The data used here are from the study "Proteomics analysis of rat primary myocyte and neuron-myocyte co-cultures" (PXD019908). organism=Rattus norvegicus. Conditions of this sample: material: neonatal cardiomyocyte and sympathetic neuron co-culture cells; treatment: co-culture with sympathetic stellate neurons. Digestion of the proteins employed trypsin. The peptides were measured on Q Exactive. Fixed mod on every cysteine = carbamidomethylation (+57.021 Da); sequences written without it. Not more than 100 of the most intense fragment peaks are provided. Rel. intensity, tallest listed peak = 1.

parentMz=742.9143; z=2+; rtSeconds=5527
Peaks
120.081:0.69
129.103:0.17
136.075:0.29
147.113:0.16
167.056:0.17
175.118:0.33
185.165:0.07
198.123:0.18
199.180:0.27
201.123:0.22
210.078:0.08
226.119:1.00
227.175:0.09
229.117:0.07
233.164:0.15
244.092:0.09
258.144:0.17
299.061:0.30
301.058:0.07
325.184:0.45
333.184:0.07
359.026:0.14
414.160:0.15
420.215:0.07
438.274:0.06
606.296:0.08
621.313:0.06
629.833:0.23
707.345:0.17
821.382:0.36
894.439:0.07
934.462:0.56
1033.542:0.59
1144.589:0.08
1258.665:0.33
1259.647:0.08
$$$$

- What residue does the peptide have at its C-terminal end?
  It is arginine (R).

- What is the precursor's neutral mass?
  Using (m/z − 1.00728) × 2, the mass is 1483.814 Da.

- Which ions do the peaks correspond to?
  175.118 (y1 +R), 333.184 (y3 +TG), 420.215 (y4 +S), 606.296 (y5 +W), 707.345 (y6 +T), 821.382 (y7 +N), 934.462 (y8 +L), 1033.542 (y9 +V), 1258.665 (y11 +PQ), 629.833 (y11++), 227.175 (b2 +LL), 1144.589 (y10-NH3), 621.313 (y11-NH3++), 199.180 (a2), 198.123 (internal PQ-CO), 226.119 (internal PQ), 325.184 (internal PQV)

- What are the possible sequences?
  * LLPQVLNTWSTGR, 0.99